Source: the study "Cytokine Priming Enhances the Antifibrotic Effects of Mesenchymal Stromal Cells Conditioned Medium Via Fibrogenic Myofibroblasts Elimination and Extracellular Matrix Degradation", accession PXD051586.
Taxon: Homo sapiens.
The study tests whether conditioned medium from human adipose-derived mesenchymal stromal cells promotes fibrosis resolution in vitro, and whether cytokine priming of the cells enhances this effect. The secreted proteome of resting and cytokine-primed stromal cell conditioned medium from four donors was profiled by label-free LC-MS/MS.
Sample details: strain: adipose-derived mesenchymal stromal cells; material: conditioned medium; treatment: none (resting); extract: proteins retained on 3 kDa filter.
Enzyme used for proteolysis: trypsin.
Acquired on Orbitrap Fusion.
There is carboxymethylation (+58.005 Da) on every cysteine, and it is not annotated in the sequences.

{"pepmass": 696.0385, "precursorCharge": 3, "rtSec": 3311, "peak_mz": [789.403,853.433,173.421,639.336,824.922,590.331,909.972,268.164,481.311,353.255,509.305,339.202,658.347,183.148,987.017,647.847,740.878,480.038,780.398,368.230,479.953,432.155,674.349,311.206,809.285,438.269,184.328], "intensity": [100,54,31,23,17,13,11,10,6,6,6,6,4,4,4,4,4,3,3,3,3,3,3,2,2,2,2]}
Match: LGPLGAPGEDGRP(+15.99)GPPGSIGIR
Confidence: 0.15
Other possibilities: LGPLGAPGEDGRPGPP(+15.99)GSIGIR - 0.15
Localization is not certain.
Precursor neutral mass: 2085.094 Da
Fragment annotation for the first candidate:
590.33,y12++
647.85,y13++
740.88,y15++
789.40,y16++
824.92,y17++
853.43,y18++
909.97,y19++
987.02,y21++
658.35,y21+++
268.16,b3
438.27,b5
509.31,b6
639.34,y13-NH3++
780.40,y16-H2O++
481.31,a6
339.20,int PLGA